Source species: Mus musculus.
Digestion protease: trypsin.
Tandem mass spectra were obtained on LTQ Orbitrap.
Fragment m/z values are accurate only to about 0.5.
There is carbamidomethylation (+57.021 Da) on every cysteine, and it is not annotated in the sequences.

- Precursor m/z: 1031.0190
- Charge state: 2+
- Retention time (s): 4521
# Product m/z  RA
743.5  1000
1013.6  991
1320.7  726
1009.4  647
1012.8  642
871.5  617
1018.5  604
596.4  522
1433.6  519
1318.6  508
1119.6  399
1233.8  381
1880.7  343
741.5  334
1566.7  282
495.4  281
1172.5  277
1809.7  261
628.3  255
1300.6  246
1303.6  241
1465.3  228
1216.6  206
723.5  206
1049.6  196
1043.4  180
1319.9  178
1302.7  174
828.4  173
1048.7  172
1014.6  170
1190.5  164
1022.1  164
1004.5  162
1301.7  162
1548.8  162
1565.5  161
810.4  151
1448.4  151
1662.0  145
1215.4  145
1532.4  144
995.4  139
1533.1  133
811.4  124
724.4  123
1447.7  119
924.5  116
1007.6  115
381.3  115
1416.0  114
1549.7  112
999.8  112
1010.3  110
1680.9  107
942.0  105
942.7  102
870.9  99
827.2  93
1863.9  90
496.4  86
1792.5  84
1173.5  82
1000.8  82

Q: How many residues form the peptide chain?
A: It has 18 residues.

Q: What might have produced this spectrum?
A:
- ATNIEVLSNTFQFTNEAR[Label:13C(6)] (99%)

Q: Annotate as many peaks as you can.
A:
381.3 y3
495.4 y4
596.4 y5
743.5 y6
871.5 y7
1018.5 y8
1119.6 y9
1233.8 y10
1320.7 y11
1433.6 y12
1662.0 y14
628.3 b6
741.5 b7
828.4 b8
942.7 b9
1043.4 b10
1190.5 b11
1318.6 b12
1566.7 b14
1680.9 b15
1880.7 b17
1216.6 y10-NH3
1302.7 y11-H2O
1303.6 y11-NH3
723.5 b7-H2O
810.4 b8-H2O
924.5 b9-H2O
1172.5 b11-H2O
1300.6 b12-H2O
1447.7 b13-H2O
1548.8 b14-H2O
1863.9 b17-NH3
1022.1 parent-H2O++
496.4 y4 13C
1173.5 b11-H2O 13C
1549.7 b14-H2O 13C

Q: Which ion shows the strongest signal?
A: Ion y6 is the peak at m/z 743.5: the last 6 residues (FTNEAR), charge 1+.

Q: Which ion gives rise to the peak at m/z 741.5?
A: The peak at m/z 741.5 is assigned to b7, which represents the first 7 residues (ATNIEVL), charge 1+.

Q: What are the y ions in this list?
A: y3, y4, y5, y6, y7, y8, y9, y10, y11, y12 and y14.

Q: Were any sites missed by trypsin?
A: No, none.